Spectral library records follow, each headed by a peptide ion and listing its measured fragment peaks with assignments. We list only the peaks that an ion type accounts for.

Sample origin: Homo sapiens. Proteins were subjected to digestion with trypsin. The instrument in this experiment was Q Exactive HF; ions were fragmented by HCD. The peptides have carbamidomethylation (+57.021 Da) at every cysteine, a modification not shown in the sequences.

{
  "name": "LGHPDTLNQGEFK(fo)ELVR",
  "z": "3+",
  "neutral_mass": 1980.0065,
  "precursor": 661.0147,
  "mz_array": [175.120, 274.187, 308.174, 387.274, 410.242, 516.318, 558.293, 558.788, 603.298, 621.302, 672.405, 716.368, 734.380, 819.477, 848.436, 948.515, 987.516, 1005.541, 1134.565, 1162.543],
  "intensity_array": [572, 156, 250, 198, 277, 475, 142, 113, 330, 252, 543, 191, 419, 999, 337, 406, 117, 779, 119, 139],
  "label": ["y1+", "y2+", "b3+", "y3+", "y6++", "y4+", "y9-H2O++", "y9-NH3++", "b6-H2O+", "b6+", "y5+", "b7-H2O+", "b7+", "y6+", "b8+", "y7+", "y8-H2O+", "y8+", "a11+", "b11+"]
}
Conf.: high, 90%

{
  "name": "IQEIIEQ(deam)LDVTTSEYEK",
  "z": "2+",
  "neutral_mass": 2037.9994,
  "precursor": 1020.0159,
  "mz_array": [147.114, 215.141, 225.124, 227.177, 242.151, 243.138, 353.180, 354.169, 371.194, 439.225, 467.255, 484.281, 568.275, 655.297, 756.343, 838.427, 855.439, 857.395, 954.461, 956.463, 1010.995, 1011.501, 1071.497, 1184.586, 1295.597, 1313.620, 1424.635, 1555.725, 1779.846],
  "intensity_array": [91, 115, 155, 54, 621, 180, 72, 131, 999, 169, 123, 440, 107, 183, 184, 66, 101, 378, 205, 263, 79, 113, 357, 274, 95, 253, 86, 416, 57],
  "label": ["y1+", "int(EI-CO)", "b2-NH3+", "int(II)", "b2+", "int(EI)", "b3-H2O+", "b3-NH3+", "b3+", "y3+", "b4-NH3+", "b4+", "y4+", "y5+", "y6+", "b7-NH3+", "b7+", "y7+", "y16-H2O++", "y8+", "p-H2O++", "p-NH3++", "y9+", "y10+", "y11-H2O+", "y11+", "y12-H2O+", "y13+", "y15-H2O+"]
}
Conf.: very high, 99%